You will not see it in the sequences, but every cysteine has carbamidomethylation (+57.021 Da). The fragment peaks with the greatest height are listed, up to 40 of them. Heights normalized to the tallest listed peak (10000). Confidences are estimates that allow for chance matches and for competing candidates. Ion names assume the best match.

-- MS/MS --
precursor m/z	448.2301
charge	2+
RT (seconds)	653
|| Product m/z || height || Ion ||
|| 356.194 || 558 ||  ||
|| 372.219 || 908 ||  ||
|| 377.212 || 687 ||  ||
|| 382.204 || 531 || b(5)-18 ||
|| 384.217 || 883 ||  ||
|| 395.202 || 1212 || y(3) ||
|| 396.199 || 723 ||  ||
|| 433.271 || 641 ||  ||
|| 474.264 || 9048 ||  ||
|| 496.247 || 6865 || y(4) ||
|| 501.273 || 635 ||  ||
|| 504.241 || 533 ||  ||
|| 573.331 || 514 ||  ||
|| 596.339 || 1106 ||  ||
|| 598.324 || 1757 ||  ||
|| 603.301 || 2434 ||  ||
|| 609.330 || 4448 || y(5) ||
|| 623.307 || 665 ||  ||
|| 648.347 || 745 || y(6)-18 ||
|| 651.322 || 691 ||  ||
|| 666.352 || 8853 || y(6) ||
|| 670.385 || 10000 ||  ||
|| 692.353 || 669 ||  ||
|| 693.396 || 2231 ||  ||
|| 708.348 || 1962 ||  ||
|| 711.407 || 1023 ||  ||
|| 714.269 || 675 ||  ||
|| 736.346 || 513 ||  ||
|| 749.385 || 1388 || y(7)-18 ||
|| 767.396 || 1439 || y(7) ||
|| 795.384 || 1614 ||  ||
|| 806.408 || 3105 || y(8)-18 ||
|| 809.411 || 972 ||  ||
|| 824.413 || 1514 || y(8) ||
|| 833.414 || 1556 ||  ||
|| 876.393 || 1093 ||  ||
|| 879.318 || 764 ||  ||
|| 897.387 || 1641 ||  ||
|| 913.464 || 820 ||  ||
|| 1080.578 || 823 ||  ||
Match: AGTGLTYGR
Match confidence: confident
Modifications: none
Formula: C38H62N12O13
Precursor mass error: -11.5 ppm
Matched intensity: 38%
Bond coverage: 6 of 8
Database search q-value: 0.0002
Protein: Peptidase M14 domain-containing protein (PDIGIT_LOCUS6043, A0A9W4UC75)
Precursor neutral mass: 894.446 Da
Order not fixed by the main ion series: Y7-R9

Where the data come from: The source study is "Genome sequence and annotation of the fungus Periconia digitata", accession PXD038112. The analysed material came from Periconia digitata. For digestion, trypsin was used. The spectra were recorded on timsTOF Pro.